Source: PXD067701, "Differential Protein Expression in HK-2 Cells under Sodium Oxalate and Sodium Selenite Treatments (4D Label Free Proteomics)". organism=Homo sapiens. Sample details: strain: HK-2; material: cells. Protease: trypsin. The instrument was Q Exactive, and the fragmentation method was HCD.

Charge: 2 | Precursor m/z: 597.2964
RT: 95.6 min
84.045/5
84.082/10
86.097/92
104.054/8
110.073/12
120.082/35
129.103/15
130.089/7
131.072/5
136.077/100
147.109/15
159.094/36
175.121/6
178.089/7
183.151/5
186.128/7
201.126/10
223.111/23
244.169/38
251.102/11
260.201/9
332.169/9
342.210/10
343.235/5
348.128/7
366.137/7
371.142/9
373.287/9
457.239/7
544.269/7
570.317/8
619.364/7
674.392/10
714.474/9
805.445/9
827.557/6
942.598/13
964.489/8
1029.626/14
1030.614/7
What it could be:
  DSWMSIMVPK [likely]
Annotation:
m/z 84.082: Imm-K-NH3
m/z 86.097: Imm-L/I
m/z 104.054: Imm-M
m/z 129.103: y1-H2O
m/z 159.094: Imm-W
m/z 244.169: y2
m/z 343.235: y3
m/z 674.392: y6
m/z 805.445: y7